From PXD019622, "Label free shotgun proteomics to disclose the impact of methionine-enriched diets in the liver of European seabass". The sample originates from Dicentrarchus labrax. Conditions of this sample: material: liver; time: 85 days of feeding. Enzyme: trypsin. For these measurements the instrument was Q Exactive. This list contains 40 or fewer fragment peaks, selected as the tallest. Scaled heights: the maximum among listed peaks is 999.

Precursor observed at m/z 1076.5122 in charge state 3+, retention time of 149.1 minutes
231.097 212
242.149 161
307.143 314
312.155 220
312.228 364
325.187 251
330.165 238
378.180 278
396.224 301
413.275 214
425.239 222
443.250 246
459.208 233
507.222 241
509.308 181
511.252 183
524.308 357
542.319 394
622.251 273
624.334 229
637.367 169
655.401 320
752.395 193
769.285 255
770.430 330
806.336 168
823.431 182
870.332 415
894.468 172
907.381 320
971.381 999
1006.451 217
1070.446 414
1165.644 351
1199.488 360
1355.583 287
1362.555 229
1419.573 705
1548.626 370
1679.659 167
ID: VIVTEIDPINALQAAMEGYEVTTM[Oxidation]DEAC[Carbamidomethyl]K (0.99)
PTMs: oxidation on M24 and carbamidomethylation on C28
Formula: C137H223N33O50S3
Calculated mass: 3226.5084 Da
Backbone bonds with an ion: 19 of 28
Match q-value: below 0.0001
Source protein: adenosylhomocysteinase (ahcy, A0A8C4ESD6)
Identified fragments:
231.097 212 internal TE
242.149 161 internal LQ
307.143 314 y2
312.155 220 internal VTE-H2O
312.228 364 b3
325.187 251 internal PIN
330.165 238 internal VTE
378.180 278 y3
396.224 301 internal PINA
413.275 214 b4
425.239 222 n/a
443.250 246 internal IVTE
459.208 233 internal TEID
507.222 241 y4
509.308 181 internal PINAL
511.252 183 n/a
524.308 357 b5-H2O
542.319 394 b5
622.251 273 y5
624.334 229 n/a
637.367 169 internal PINALQ
655.401 320 b6
752.395 193 n/a
769.285 255 y6
770.430 330 b7
806.336 168 y7-CH4SO
823.431 182 n/a
870.332 415 y7
894.468 172 n/a
907.381 320 y8-CH4SO
971.381 999 y8
1006.451 217 y9-CH4SO
1070.446 414 y9
1165.644 351 b11
1199.488 360 y10
1355.583 287 y12-CH4SO
1362.555 229 y11
1419.573 705 y12
1548.626 370 y13
1679.659 167 y14